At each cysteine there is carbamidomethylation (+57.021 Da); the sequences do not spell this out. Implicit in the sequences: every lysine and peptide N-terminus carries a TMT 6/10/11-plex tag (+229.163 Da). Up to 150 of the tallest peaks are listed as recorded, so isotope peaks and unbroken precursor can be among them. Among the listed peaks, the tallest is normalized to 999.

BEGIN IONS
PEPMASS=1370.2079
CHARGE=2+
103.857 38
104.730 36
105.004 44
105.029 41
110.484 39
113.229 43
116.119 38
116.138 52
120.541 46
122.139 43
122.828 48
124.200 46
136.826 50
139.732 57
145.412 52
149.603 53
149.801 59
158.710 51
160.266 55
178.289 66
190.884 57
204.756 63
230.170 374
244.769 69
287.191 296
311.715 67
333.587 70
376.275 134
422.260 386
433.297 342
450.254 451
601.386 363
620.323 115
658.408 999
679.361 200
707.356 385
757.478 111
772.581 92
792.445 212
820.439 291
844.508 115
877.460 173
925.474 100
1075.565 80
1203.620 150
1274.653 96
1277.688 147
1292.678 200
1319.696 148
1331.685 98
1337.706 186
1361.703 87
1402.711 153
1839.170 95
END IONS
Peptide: not identified
Precursor neutral mass: 2738.401 Da

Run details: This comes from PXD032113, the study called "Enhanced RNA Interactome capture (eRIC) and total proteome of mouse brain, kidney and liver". The sample analysed here came from Mus musculus. Conditions of this sample: strain: C57BL/6J; genotype: wild type. Proteolysis: trypsin. Run on Orbitrap Fusion Lumos.